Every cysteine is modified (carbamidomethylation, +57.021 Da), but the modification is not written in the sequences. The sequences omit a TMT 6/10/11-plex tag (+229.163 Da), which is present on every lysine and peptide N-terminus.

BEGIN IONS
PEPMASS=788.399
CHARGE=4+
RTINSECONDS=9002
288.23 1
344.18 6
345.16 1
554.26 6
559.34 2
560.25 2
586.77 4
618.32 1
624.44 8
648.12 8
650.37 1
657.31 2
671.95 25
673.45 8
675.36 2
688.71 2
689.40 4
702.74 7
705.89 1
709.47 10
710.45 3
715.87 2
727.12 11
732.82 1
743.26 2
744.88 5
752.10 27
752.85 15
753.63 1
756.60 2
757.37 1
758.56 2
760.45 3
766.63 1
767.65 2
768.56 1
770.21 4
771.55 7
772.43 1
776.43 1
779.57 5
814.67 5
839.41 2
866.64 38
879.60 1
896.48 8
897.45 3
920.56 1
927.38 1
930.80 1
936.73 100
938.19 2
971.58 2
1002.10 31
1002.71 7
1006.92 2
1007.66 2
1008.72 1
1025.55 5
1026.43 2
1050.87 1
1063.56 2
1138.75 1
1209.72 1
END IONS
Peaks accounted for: 344.18 y3 | 554.26 y5 | 896.48 y8 | 1025.55 y9 | 756.60 y18³⁺ | 624.44 b12³⁺ | 971.58 b13²⁺ | 671.95 b14³⁺ | 709.47 b15³⁺ | 866.64 b19³⁺ | 1002.10 b23³⁺ | 752.85 y14-H2O²⁺ or b16³⁺ | 897.45 y8 13C | 1026.43 y9 13C
Candidate: ESGDHEEEEKEIAALEGERPLPVE (confidence 99%)
PTMs: only the fixed ones; Molecular formula: C129[13C]8H218N32[15N]2O50; Theoretical neutral mass: 3149.5770 Da; Matched intensity: 38%; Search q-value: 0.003; Protein: Hepatoma-derived growth factor (Hdgf, Q8VHK7); Observed mass: 3149.567 Da; Order taken from the database: E1-E6, E7-I12, G17-R19, P20-L21, P22-V23

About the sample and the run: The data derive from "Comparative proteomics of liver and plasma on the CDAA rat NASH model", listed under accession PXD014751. The sample was taken from Rattus norvegicus. Recorded for this sample: strain: Han Wistar (RjHan:WI); time: 12 weeks on diet; diet: CDAA and CSAA animals mixed in one TMT plex. The digestion used trypsin. Instrument: Orbitrap Fusion Lumos (fragmentation by CID). Fragment masses are of low resolution, good to about 0.5 m/z.